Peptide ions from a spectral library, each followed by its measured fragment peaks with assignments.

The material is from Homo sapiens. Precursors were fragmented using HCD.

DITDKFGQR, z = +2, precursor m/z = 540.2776
110.072 9
120.081 52 immonium F
129.102 55
130.065 32
132.081 7
134.993 20
136.076 9
141.102 6
153.066 6
156.102 5
159.092 6
175.119 46 y1+
187.087 7
201.124 100 a2+
203.034 5
225.102 9
226.117 8
229.118 18 b2+
270.124 23
280.108 8
288.203 45
288.230 6
298.120 7
318.182 5 y5++
318.687 8
360.198 23 y3+
372.711 5
417.719 6
426.722 20
504.979 5
507.267 62 y4+
583.318 6
617.311 9
635.360 45 y5+
640.985 5
750.388 21 y6+
751.288 21
751.401 21
851.436 29 y7+
852.439 36
Certainty: 99%

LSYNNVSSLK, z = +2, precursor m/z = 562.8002
102.056 8
110.072 23
120.082 79
129.103 25 y1-H2O+
130.087 16 y1-NH3+
136.076 100 immonium Y
147.114 30 y1+
155.119 15
159.077 18
173.130 58 a2+
175.120 16
185.166 28
187.072 9
191.119 8
201.124 33 b2+
203.122 12
213.161 12
221.130 9
223.109 22
231.116 8
272.174 9
278.115 12 int. YN
288.204 10
305.183 11
347.231 15 y3+
434.264 37 y4+
453.740 12 y8-H2O++
494.263 11
533.331 16 y5+
576.339 9
647.375 28 y6+
691.365 17
744.393 8 y7-NH3+
761.419 53 y7+
792.413 26
878.404 9
906.472 8 y8-H2O+
907.465 8
924.483 51 y8+
1011.515 60 y9+
Certainty: 99%

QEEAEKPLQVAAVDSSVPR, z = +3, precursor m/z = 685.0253
125.997 4
129.103 10
142.860 4
166.304 5
201.087 6 int. EA
203.613 5
225.042 6
239.096 9
241.083 12 b2-NH3+
255.147 9 y2-NH3+
258.108 9 b2+
272.171 13 y2+
313.673 7
339.203 10 int. PLQ
355.070 31
359.028 36
387.149 9 b3+
399.652 7
429.089 43
441.167 7 b4-NH3+
467.304 7
509.747 8
545.305 64 y5+
546.298 12
568.286 13 b10-NH3++
570.203 9 b5-NH3+
639.328 28 b12-NH3++
660.333 100 y6+
679.020 51 precursor-H2O+++
759.397 61 y7+
830.441 76 y8+
898.472 11 y17++
898.989 9
901.479 78 y9+
908.444 10 b8-NH3+
1000.533 24 y10+
1036.488 16 b9-NH3+
1056.023 9
1574.089 9
1822.880 9
Certainty: 99%

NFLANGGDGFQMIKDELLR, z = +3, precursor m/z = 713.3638
171.148 8
172.073 7
175.086 12
175.118 21 y1+
199.143 9
217.097 15
233.164 8
234.122 100 a2+
262.117 52 b2+
288.201 10 y2+
316.162 12
357.189 9 b3-H2O+
358.173 9 b3-NH3+
375.200 47 b3+
401.284 12 y3+
530.328 20 y4+
581.355 6
645.352 22 y5+
675.362 26 y11++
733.375 4
743.387 8
761.383 14 y13++
773.451 34 y6+
789.896 37 y14++
829.899 7
838.409 10 y15-NH3++
846.915 30 y15++
847.420 35 y15++ 13C
873.430 9 y16-H2O++
873.925 13 y16-NH3++
882.436 43 y16++
886.532 19 y7+
887.552 5
930.460 7 y17-NH3++
938.978 22 y17++
1017.571 31 y8+
1128.615 8
1145.628 21 y9+
1349.739 12
1350.722 4
Certainty: 99%